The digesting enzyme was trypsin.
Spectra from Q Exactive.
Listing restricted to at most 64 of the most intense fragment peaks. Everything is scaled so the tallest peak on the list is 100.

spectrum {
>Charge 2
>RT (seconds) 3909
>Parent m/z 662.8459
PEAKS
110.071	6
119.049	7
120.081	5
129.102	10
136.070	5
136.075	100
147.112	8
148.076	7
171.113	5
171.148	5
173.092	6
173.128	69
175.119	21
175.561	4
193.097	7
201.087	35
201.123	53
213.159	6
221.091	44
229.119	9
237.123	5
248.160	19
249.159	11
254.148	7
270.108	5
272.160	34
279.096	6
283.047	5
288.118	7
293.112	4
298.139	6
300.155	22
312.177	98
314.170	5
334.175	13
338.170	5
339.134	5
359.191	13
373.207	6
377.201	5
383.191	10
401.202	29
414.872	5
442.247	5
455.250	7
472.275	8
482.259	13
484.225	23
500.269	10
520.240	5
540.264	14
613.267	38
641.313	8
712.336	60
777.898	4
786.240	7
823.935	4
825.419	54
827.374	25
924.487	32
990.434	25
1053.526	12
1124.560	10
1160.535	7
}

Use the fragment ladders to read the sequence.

Precursor neutral mass is 1323.677 Da (m/z 662.8459, charge state 2+).

In the y series, reading runs from the C-terminus and begins at water plus a proton (19.018):
y1 175.119: +156.101 = R
y2 312.177: +137.058 = H
y4 484.225: +172.048 = a gap (could be D + G, in either order)
y5 613.267: +129.042 = E
y6 712.336: +99.069 = V
y7 825.419: +113.083 = L/I
y8 924.487: +99.068 = V
y9 1053.526: +129.039 = E
y10 1124.560: +71.034 = A
The last y ion falls 200.12 short of MH+, which corresponds to a gap (could be L/I + S, or T + V, in either order)

The b ladder begins at 1.007 (a proton) and is read from the N-terminus:
b2 201.123: +200.116 = a gap (could be L/I + S, or T + V, in either order)
b3 272.160: +71.037 = A
b4 401.202: +129.042 = E
b5 500.269: +99.067 = V

From these steps alone: <200.116>AEVLVE<172.048>HR. Mass does not tell L from I, so L stands for either.

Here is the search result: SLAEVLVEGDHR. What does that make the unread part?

SL accounts for the 200.116 gap (calc. 200.116).
GD accounts for the 172.048 gap (calc. 172.048).
Total: 1323.678 Da calculated, 1323.677 Da from the precursor.

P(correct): 99%
Peaks accounted for:
y1 175.119
y2 312.177
y4 484.225
y5 613.267
y6 712.336
y7 825.419
y8 924.487
y9 1053.526
y10 1124.560
b2 201.123
b3 272.160
b4 401.202
b5 500.269
b3-H2O 254.148
b4-H2O 383.191
b5-H2O 482.259
a2 173.128
a4 373.207
a5 472.275
int. AE-CO 173.092
int. AE 201.087
int. VL 213.159
int. EV 229.119
int. AEV 300.155
int. LAE 314.170
imm. H 110.071
Likely co-fragmented peptide: YGLYDATYETK, charge 2, m/z 662.31; its peaks: y1 147.112, b2 221.091, y2 248.160, b3 334.175, y3 377.201, y4 540.264, y5 641.313, y7 827.374, y8 990.434